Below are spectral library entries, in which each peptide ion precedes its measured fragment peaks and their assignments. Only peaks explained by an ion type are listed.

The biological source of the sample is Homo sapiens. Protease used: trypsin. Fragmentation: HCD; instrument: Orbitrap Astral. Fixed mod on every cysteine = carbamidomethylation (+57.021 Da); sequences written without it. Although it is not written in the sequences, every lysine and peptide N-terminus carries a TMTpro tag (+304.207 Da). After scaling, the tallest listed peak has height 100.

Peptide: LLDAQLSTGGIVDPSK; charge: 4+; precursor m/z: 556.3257
185.091 21 internal-PS
187.070 11 internal-DA
228.134 8 internal-GGI
303.128 13 internal-STGG
305.216 11 whole tag
318.208 41 y3(2+)
329.184 10 internal-QLS
375.719 11 y4(2+)
390.306 16 a1
418.298 44 b1
451.319 47 y1
531.384 20 b2
538.353 89 y2
551.829 11 parent-H2O(4+)
617.390 28 y3-H2O
635.403 85 y3
646.410 88 b3
717.454 22 b4
845.502 100 b5
958.587 18 b6
Match probability: 0.99

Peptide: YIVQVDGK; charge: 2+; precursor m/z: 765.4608
213.158 6 internal-IV
305.213 31 whole tag
440.283 34 a1
451.321 11 y1
468.276 100 b1
508.343 61 y2
581.361 31 b2
623.373 39 y3
652.433 8 a3
680.432 28 b3
704.417 8 y4-H2O
722.432 30 y4
756.451 11 parent-H2O(2+)
780.496 12 a4
808.487 44 b4
833.477 9 y5-NH3
850.494 30 y5
907.558 21 b5
949.562 19 y6
1022.578 21 b6
1062.639 16 y7
Match probability: 0.99

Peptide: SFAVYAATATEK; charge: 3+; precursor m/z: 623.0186
120.080 13 immonium F
136.075 93 immonium Y
173.092 8 internal-AT
305.214 9 whole tag
367.722 5 y4-H2O(2+)
451.319 38 y1
539.320 5 b2
562.352 7 y2-H2O
580.361 15 y2
610.352 42 b3
681.411 34 y3
709.420 100 b4
734.434 5 y4-H2O
752.445 6 y4
853.493 8 y5
872.482 15 b5
906.529 5 y6-H2O
Match probability: 0.99

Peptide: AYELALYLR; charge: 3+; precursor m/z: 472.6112
136.075 38 immonium Y
157.134 9 internal-LA-CO
175.119 29 y1
185.129 7 internal-LA
249.159 14 internal-LY-CO
271.175 9 y2-NH3
277.154 9 internal-LY
288.203 12 y2
305.217 7 whole tag
348.255 7 a1
376.251 40 b1
434.240 6 y3-NH3
451.265 50 y3
511.323 5 a2
539.314 49 b2
547.324 4 y4-NH3
564.349 72 y4
635.387 55 y5
640.362 14 a3
668.357 100 b3
748.470 28 y6
753.446 4 a4
781.444 26 b4
852.474 18 b5
Match probability: 0.99

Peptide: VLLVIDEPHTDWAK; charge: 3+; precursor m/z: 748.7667
110.071 59 immonium H
207.123 31 internal-PH-CO
213.160 6 internal-LV
229.117 13 internal-ID
235.119 84 internal-PH
239.113 13 internal-HT
245.076 8 internal-DE
305.213 25 whole tag
328.188 13 internal-VID
354.141 10 internal-HTD
376.286 16 a1
404.281 68 b1
451.191 29 internal-PHTD
451.319 49 y1
489.373 6 a2
517.367 44 b2
522.281 26 y6-H2O(2+)
522.356 45 y2
531.288 11 y6(2+)
579.813 21 y7(2+)
602.462 6 a3
630.451 100 b3
635.326 9 y8-H2O(2+)
637.269 7 internal-PHTDW
651.887 8 b9-H2O(2+)
660.894 12 b9(2+)
701.852 7 y9(2+)
708.436 53 y3
729.519 85 b4
742.763 13 parent-H2O(3+)
768.930 15 b11(2+)
823.464 43 y4
842.603 21 b5
906.501 10 y5-H2O
924.515 34 y5
957.631 38 b6
1058.682 7 a7
1061.573 13 y6
1086.672 48 b7
1158.625 21 y7
1402.691 10 y9
Match probability: 0.99